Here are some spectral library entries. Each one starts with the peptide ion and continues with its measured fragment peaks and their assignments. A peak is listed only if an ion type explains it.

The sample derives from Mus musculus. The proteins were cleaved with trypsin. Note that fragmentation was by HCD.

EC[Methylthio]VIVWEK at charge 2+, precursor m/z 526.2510
147.113 / 18 "y1"; 159.091 / 14 "imm(W)"; 251.052 / 28 "a2"; 258.144 / 16 "y2-H2O";
261.037 / 7 "b2-H2O"; 276.155 / 27 "y2"; 279.047 / 27 "b2"; 360.105 / 16 "b3-H2O";
378.115 / 9 "b3"; 462.234 / 77 "y3"; 473.187 / 16 "b4-H2O"; 561.303 / 100 "y4";
674.386 / 73 "y5"; 773.454 / 36 "y6"; 922.451 / 10 "y7"
Estimated confidence: 99%

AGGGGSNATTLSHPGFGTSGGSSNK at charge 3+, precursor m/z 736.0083
155.081 / 32 "int PG"; 225.098 / 8 "b4-H2O"; 300.129 / 8 "b5"; 484.177 / 9 "b7-NH3";
548.256 / 33 "y12^2"; 616.786 / 8 "y13^2"; 660.304 / 11 "y14^2"; 716.843 / 15 "y15^2";
726.329 / 40 "b17-H2O^2"; 726.826 / 57 "b17-NH3^2"; 730.338 / 14 "parent-NH3^3"; 767.368 / 41 "y16^2";
794.365 / 11 "y9"; 808.885 / 11 "y17-H2O^2"; 817.891 / 84 "y17^2"; 853.412 / 53 "y18^2";
910.432 / 30 "y19^2"; 944.944 / 11 "y20-H2O^2"; 945.440 / 15 "y20-NH3^2"; 953.949 / 26 "y20^2";
982.456 / 20 "y21^2"; 998.450 / 13 "y11"; 1010.967 / 11 "y22^2"; 1039.476 / 10 "y23^2";
1095.509 / 100 "y12"; 1232.563 / 9 "y13"; 1319.599 / 10 "y14"
Estimated confidence: 99%

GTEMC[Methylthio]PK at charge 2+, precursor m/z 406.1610
70.066 / 100 "imm(P)"; 74.061 / 16 "imm(T)"; 84.045 / 13 "imm(E-H2O)"; 84.081 / 20 "imm(K-NH3)";
101.108 / 4 "imm(K)"; 102.055 / 20 "imm(E)"; 104.053 / 7 "imm(M)"; 129.102 / 21 "y1-H2O";
130.086 / 8 "y1-NH3"; 131.082 / 36 "a2"; 141.066 / 17 "b2-H2O"; 147.113 / 17 "y1";
159.076 / 24 "b2"; 226.155 / 10 "y2-H2O"; 244.165 / 53 "y2"; 270.109 / 5 "b3-H2O";
393.162 / 19 "y3"; 397.153 / 7 "parent-H2O^2"; 524.204 / 13 "y4"; 635.236 / 5 "y5-H2O";
653.247 / 8 "y5"
Estimated confidence: 99%

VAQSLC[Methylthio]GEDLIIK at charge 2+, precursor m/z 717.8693
143.118 / 20 "a2"; 147.113 / 15 "y1"; 171.113 / 25 "b2"; 188.103 / 4 "int QS-CO";
198.087 / 8 "int QS-H2O"; 200.103 / 17 "int AQ"; 201.123 / 6 "int SL"; 216.098 / 12 "int QS";
260.197 / 24 "y2"; 269.125 / 10 "int AQS-H2O"; 287.135 / 8 "int AQS"; 299.171 / 22 "b3";
311.172 / 6 "int QSL-H2O"; 329.181 / 5 "int QSL"; 368.193 / 11 "b4-H2O"; 373.281 / 13 "y3";
386.204 / 10 "b4"; 415.182 / 6 "int GEDL"; 451.095 / 7 "int C[Methylthio]GED"; 481.278 / 5 "b5-H2O";
486.365 / 13 "y4"; 601.392 / 12 "y5"; 623.812 / 30 "y11-H2O^2"; 624.313 / 30 "y11-H2O^2 iso1";
730.435 / 6 "y6"; 787.456 / 46 "y7"; 936.453 / 100 "y8"; 1049.537 / 38 "y9";
1118.553 / 5 "y10-H2O"; 1136.569 / 77 "y10"; 1247.603 / 12 "y11-NH3"; 1264.627 / 9 "y11";
1335.668 / 7 "y12"
Estimated confidence: 99%